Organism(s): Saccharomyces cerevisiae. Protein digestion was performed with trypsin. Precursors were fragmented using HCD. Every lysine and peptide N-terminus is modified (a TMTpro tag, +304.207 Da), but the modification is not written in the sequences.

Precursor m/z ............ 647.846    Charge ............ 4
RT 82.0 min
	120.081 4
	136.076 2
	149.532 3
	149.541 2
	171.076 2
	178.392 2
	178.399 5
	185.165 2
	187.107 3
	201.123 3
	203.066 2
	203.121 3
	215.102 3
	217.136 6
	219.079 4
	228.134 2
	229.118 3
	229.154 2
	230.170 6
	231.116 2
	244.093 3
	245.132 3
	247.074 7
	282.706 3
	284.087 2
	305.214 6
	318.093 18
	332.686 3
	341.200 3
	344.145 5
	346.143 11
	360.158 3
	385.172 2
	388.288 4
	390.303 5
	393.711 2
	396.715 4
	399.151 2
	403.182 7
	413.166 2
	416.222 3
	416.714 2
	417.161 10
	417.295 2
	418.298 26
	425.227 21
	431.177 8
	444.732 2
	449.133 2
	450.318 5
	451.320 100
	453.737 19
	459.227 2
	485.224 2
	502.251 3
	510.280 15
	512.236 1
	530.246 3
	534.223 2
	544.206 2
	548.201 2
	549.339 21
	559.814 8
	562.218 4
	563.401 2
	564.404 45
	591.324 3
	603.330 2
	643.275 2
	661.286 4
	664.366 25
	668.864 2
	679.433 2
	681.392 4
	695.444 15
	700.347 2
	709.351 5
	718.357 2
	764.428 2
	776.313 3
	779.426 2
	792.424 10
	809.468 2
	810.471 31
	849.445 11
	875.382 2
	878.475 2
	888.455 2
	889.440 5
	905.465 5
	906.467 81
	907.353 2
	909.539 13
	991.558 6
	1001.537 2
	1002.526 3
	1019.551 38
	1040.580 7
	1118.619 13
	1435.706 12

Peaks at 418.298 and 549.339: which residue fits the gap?
Observed difference: 131.041. Matching residue: methionine (M). Residue mass: 131.040.

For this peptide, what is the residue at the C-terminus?
The residue is lysine (K).

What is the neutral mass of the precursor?
Neutral mass = 4 × (m/z − 1.00728) = 2587.355 Da.

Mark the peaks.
[(451.320, "y(1) +K"), (564.404, "y(2) +I"), (282.706, "y(2)(2+)"), (695.444, "y(3) +M"), (810.471, "y(4) +N(deam)"), (909.539, "y(5) +V"), (1040.580, "y(6) +M"), (418.298, "b(1) +I"), (549.339, "b(2) +M"), (664.366, "b(3) +D"), (792.424, "b(4) +Q"), (849.445, "b(5) +G"), (906.467, "b(6) +G"), (1019.551, "b(7) +L"), (1118.619, "b(8) +V"), (1435.706, "b(11) +SDD"), (888.455, "b(6)-H2O"), (889.440, "b(6)-NH3"), (1001.537, "b(7)-H2O"), (1002.526, "b(7)-NH3"), (390.303, "a(1)"), (764.428, "a(4)"), (878.475, "a(6)"), (991.558, "a(7)"), (187.107, "int. VS"), (201.123, "int. DI-CO"), (203.066, "int. SD"), (203.121, "int. MV-CO"), (215.102, "int. VN(deam)"), (217.136, "int. IM-CO"), (219.079, "int. MD-CO"), (228.134, "int. GGL"), (229.118, "int. DI"), (231.116, "int. MV"), (244.093, "int. DQ"), (245.132, "int. IM"), (247.074, "int. MD"), (318.093, "int. SDD"), (344.145, "int. DDI"), (346.143, "int. MVN(deam)"), (360.158, "int. DIM"), (417.161, "int. VSDD"), (431.177, "int. SDDI"), (459.227, "int. DIMV"), (305.214, "cleaved tag")]

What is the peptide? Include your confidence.
1. IMDQGGLVSDDIMVN(deam)MIK: 99%